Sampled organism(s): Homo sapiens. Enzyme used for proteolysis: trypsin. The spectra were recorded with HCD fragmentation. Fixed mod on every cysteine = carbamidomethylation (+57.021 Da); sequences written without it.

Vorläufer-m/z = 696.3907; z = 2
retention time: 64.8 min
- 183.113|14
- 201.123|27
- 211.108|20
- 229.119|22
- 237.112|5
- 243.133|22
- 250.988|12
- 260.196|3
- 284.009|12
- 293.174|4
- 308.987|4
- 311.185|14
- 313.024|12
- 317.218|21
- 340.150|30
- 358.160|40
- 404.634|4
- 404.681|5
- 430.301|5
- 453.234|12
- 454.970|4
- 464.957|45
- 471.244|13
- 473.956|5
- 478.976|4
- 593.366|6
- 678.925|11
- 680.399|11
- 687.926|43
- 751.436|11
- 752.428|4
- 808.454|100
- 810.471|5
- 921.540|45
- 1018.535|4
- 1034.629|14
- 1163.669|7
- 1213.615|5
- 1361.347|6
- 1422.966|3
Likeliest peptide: EVELIGASYIGLK
P(correct): 0.99
Modified residues: none
Calculated monoisotopic mass: 1390.7708 Da
Precursor error: -2.8 ppm
Explained intensity: 65%
Bond coverage: 10 of 12
Source protein: Kelch-like protein 36 (KLHL36, Q8N4N3)
Protein's organism: Homo sapiens
Neutral mass: 1390.767 Da
Order not fixed by the main ion series: E1-V2, L12-K13
Peak identities:
a2	201.123
b2-18	211.108
b2	229.119
int. EL	243.133
y2	260.196
y3	317.218
b3-18	340.150
b3	358.160
y4	430.301
b4-18	453.234
b4	471.244
y5	593.366
y6	680.399
y7	751.436
y8	808.454
y9	921.540
y10	1034.629
y11	1163.669